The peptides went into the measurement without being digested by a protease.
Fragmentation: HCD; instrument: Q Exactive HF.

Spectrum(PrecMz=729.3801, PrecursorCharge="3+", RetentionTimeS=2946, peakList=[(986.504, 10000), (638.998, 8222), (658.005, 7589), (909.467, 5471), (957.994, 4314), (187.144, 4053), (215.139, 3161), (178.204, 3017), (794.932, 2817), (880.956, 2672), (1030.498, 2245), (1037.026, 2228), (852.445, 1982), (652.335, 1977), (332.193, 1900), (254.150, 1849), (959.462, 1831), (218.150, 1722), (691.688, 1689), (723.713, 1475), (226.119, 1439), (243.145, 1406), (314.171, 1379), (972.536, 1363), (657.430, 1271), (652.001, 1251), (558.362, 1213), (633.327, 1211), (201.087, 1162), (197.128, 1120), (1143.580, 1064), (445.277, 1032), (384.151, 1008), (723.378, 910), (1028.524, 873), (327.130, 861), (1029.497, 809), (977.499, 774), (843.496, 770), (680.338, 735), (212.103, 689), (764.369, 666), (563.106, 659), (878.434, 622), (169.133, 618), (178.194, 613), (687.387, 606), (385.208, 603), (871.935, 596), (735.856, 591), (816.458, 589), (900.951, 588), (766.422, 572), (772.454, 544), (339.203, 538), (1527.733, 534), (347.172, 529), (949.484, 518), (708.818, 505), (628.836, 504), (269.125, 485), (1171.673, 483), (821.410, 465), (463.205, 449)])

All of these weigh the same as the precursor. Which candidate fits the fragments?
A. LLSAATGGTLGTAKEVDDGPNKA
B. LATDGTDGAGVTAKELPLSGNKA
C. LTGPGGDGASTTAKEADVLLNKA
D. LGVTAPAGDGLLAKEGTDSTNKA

C, namely LTGPGGDGASTTAKEADVLLNKA. The matched b and y ions number 4 for A, 3 for B, 19 for C and 3 for D.

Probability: 0.99
Peak assignments: 218.15 (y2) | 332.19 (y3) | 445.28 (y4) | 558.36 (y5) | 657.43 (y6) | 772.45 (y7) | 843.50 (y8) | 972.54 (y9) | 1171.67 (y11) | 687.39 (y13^2) | 766.42 (y15^2) | 794.93 (y16^2) | 852.45 (y17^2) | 880.96 (y18^2) | 909.47 (y19^2) | 957.99 (y20^2) | 639.00 (y20^3) | 986.50 (y21^2) | 658.01 (y21^3) | 1037.03 (y22^2) | 691.69 (y22^3) | 215.14 (b2) | 900.95 (y19-NH3^2) | 949.48 (y20-NH3^2) | 977.50 (y21-H2O^2) | 197.13 (b2-H2O) | 254.15 (b3-H2O) | 187.14 (a2) | 723.38 (precursor-H2O^3) | 723.71 (precursor-NH3^3) | 201.09 (internal EA) | 212.10 (internal GPG) | 243.15 (internal NK) | 269.13 (internal GPGG) | 327.13 (internal PGGD) | 384.15 (internal PGGDG)